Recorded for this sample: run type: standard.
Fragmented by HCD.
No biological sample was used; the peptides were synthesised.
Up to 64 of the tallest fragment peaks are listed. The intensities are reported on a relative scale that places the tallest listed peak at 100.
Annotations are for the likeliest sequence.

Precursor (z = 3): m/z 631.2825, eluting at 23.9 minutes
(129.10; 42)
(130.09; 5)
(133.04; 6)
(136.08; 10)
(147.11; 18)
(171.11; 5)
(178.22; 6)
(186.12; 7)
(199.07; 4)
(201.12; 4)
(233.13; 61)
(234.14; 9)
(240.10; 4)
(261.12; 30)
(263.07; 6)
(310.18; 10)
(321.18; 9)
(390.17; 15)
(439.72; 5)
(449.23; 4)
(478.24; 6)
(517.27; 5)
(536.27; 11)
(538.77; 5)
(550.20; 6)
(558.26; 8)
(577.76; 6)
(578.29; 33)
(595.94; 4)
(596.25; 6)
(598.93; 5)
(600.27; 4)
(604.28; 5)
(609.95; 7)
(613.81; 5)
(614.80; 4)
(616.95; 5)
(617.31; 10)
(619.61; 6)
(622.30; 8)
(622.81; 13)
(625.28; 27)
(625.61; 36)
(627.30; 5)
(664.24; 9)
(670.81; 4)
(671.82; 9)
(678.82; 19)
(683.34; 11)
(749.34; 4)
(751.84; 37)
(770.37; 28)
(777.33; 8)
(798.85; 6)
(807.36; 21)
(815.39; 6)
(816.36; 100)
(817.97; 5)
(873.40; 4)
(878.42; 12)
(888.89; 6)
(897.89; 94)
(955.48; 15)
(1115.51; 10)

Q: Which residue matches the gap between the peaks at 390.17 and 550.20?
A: That is a gap of 160.03, so it matches cysteine (C) with carbamidomethylation (residue mass 160.03).

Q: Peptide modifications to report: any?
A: The answer is yes: carbamidomethylation on C4 and carbamidomethylation on C7.

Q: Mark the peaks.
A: 147.11 (y1+); 234.14 (y2+); 321.18 (y3+); 449.23 (y4+); 536.27 (y5+); 683.34 (y6+); 770.37 (y7+); 955.48 (y9+); 478.24 (y9++); 1115.51 (y10+); 558.26 (y10++); 614.80 (y11++); 671.82 (y12++); 751.84 (y13++); 816.36 (y14++); 897.89 (y15++); 598.93 (y15+++); 261.12 (b2+); 390.17 (b3+); 550.20 (b4+); 664.24 (b5+); 777.33 (b6+); 129.10 (y1-H2O+); 130.09 (y1-NH3+); 807.36 (y14-H2O++); 888.89 (y15-H2O++); 596.25 (b10-H2O++); 233.13 (a2+); 625.28 (precursor-H2O+++); 625.61 (precursor-NH3+++); 186.12 (int(GK)); 133.04 (imm. C(cam)); 136.08 (imm. Y)

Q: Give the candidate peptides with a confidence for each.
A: PYEC[Carbamidomethyl]NLC[Carbamidomethyl]GKSFSQSSK (99%)